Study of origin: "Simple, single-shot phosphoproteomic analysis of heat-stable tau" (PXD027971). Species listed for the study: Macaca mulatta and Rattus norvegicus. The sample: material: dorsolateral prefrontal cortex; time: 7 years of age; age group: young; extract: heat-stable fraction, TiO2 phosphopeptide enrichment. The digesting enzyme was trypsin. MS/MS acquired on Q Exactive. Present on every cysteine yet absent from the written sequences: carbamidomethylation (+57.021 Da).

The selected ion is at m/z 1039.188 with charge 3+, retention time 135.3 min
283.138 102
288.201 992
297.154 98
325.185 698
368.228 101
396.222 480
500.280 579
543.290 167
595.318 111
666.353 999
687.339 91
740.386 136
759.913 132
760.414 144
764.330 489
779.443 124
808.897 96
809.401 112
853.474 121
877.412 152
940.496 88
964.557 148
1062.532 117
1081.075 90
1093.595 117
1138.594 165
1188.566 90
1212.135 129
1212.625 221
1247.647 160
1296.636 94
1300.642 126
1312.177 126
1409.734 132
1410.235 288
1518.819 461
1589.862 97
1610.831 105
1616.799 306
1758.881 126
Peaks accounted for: [(288.201, "y2"), (297.154, "b3"), (325.185, "int(QPV)"), (368.228, "a4"), (396.222, "b4"), (500.280, "y4"), (543.290, "int(PVQAF)"), (595.318, "b6"), (666.353, "y6-H3PO4"), (759.913, "y14-H3PO4²⁺"), (760.414, "y14-H3PO4²⁺ iso1"), (764.330, "y6"), (779.443, "y7-H3PO4"), (808.897, "y14²⁺"), (809.401, "y14²⁺ iso1"), (877.412, "y7"), (964.557, "y9-H3PO4"), (1062.532, "y9"), (1093.595, "y10-H3PO4"), (1138.594, "y22-H3PO4²⁺"), (1212.135, "y23-H3PO4²⁺"), (1247.647, "y24-H3PO4²⁺"), (1296.636, "y24²⁺"), (1409.734, "y27-H3PO4²⁺"), (1410.235, "y27-H3PO4²⁺ iso1"), (1518.819, "y14-H3PO4"), (1589.862, "y15-H3PO4"), (1616.799, "y14"), (1758.881, "y16")]
Match: AQPVQAFGSTLQEAAPSQLEGKLPS[Phospho]PDIR [99%]
Molecular formula: C133H216N37O47P
Theoretical neutral mass: 3114.5387 Da
Explained intensity: 86%
Order taken from the database: A1-P3, F7-E13, P16-E20, G21-K22, P24-S25, P26-D27, I28-R29